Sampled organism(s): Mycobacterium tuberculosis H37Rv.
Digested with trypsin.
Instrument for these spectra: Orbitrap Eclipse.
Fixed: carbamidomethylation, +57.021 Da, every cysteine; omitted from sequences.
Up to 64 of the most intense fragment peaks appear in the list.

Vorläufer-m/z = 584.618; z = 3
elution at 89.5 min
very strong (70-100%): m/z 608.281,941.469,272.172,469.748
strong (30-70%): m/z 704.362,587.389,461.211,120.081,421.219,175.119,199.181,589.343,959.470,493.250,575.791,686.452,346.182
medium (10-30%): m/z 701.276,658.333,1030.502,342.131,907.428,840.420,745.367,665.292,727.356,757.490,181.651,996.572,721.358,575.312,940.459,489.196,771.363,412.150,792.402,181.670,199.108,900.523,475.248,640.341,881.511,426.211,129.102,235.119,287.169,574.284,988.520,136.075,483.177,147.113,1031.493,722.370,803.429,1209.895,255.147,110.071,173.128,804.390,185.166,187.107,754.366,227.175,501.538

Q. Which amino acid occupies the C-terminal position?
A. The residue is arginine (R).

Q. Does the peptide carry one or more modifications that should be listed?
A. Modifications to report: none.

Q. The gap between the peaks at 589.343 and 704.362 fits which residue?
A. Peak-to-peak difference 115.019; matches aspartate (D), residue mass 115.027.

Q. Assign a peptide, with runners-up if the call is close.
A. IPEDFPDPHDFVPAR - 98%

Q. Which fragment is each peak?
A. 469.748 = y(8)^2, 704.362 = y(6), 120.081 = imm F, 421.219 = y(7)^2, 175.119 = y(1), 589.343 = y(5), 575.791 = y(10)^2, 701.276 = int. PEDFPD, 342.131 = int. PED, 489.196 = int. PEDF, 771.363 = y(13)^2, 110.071 = imm H